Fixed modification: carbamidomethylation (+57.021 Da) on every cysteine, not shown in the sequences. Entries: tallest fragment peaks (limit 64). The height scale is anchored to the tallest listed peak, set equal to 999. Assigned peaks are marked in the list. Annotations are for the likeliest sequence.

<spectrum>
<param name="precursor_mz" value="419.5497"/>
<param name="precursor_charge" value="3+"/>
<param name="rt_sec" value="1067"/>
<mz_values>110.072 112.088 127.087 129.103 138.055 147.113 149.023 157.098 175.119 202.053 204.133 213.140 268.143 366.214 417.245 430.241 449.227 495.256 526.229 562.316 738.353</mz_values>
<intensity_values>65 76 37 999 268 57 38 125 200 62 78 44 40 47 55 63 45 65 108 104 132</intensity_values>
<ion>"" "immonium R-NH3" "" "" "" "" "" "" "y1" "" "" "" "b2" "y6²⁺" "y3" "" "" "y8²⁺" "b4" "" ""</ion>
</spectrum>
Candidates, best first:
1. [Gln->pyro-Glu]-QREESARLER, 90%
Formula: C50H85N19O19; Monoisotopic mass: 1255.6269 Da; Share of listed intensity explained: 22%; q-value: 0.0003; Order not fixed by the main ion series: Q1-R2, S5-R7, L8-E9

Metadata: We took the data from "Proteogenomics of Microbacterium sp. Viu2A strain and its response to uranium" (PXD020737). Sample species: Microbacterium sp. The protease here was trypsin. Instrument | Q Exactive HF.